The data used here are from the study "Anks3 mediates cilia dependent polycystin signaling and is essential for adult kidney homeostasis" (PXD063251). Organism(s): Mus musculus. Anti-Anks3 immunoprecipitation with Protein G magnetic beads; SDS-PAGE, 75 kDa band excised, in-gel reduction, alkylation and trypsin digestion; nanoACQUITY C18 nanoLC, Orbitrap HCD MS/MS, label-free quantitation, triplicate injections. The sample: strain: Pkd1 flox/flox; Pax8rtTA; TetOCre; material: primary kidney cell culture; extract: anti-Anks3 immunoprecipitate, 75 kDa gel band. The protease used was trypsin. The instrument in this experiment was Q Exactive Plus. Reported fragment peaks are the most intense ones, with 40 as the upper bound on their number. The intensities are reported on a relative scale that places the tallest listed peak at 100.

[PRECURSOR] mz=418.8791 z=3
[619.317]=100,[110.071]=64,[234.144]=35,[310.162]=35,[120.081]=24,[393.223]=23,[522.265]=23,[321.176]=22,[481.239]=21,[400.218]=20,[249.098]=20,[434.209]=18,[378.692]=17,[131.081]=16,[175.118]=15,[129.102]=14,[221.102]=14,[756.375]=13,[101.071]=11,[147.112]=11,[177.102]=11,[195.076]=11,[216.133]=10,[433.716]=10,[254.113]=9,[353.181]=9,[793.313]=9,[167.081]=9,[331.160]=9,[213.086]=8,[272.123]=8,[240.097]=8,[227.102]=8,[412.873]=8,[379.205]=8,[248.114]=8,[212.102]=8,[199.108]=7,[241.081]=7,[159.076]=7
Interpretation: QELQHPEFAR
ID confidence: 99%
Elemental formula: C55H83N17O17
Precursor mass error: +0.1 ppm
Explained intensity: 62%
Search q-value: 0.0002
Observed mass: 1253.615 Da
Peptide ends: one end was not made by the enzyme
Ion assignments:
m/z 101.071: a1
m/z 110.071: immonium H
m/z 120.081: immonium F
m/z 175.118: y1
m/z 199.108: int PE-CO
m/z 227.102: int PE
m/z 240.097: b2-H2O
m/z 241.081: b2-NH3
m/z 310.162: y5++
m/z 353.181: b3-H2O
m/z 378.692: y6++
m/z 379.205: int LQH
m/z 393.223: y3
m/z 412.873: precursor-H2O+++
m/z 433.716: y7-H2O++
m/z 434.209: y7-NH3++
m/z 481.239: b4-H2O
m/z 522.265: y4
m/z 619.317: y5
m/z 756.375: y6